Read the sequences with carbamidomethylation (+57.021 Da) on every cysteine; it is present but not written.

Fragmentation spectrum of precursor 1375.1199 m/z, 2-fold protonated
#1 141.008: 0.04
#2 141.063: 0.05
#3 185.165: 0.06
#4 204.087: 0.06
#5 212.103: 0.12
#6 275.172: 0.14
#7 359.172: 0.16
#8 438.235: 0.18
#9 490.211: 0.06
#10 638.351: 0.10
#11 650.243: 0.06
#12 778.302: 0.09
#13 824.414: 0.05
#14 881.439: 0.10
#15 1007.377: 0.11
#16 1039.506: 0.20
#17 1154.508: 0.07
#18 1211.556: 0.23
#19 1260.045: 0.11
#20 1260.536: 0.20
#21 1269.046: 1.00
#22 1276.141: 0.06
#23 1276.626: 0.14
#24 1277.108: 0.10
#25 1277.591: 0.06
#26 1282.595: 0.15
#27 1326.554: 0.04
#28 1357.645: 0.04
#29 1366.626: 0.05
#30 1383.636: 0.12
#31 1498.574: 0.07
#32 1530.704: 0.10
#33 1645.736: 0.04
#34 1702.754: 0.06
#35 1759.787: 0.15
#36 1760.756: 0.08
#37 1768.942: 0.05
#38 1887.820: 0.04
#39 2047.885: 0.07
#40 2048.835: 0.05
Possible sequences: {"VIPNFMCQGGDFTAGN[+0.9840]GTGGESIYGAK": 0.98}
PTMs: deamidation on N16
Formula: C118H177N31O41S2
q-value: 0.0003
Measured neutral mass: 2748.225 Da
Stretches of unproven order: V1-I2, P3-M6, G15-N16, G17-T18, G20-E21, S22-I23, G25-K27
Ions assigned:
y(3) +GAK	275.172
y(4) +Y	438.235
y(6) +SI	638.351
y(8) +GE	824.414
y(9) +G	881.439
y(11) +GT	1039.506
y(13) +GN[+0.9840]	1211.556
y(14) +A	1282.595
y(15) +T	1383.636
y(16) +F	1530.704
y(17) +D	1645.736
y(18) +G	1702.754
y(19) +G	1759.787
y(20) +Q	1887.820
y(21) +C	2047.885
y(25)^2	1269.046
y(25)-H2O^2	1260.045
y(25)-NH3^2	1260.536
a(2)	185.165
internal PN	212.103
internal PNF	359.172
internal PNFM	490.211
internal PNFMC	650.243
internal PNFMCQ	778.302

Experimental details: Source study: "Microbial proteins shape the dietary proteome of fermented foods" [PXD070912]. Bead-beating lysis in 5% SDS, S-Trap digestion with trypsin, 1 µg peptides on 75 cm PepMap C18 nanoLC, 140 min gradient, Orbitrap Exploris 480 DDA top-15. The sample: material: tempeh; extract: SDS lysate, S-Trap tryptic peptides. enzyme=trypsin. Precursors were fragmented using HCD; instrument: Orbitrap Exploris 480.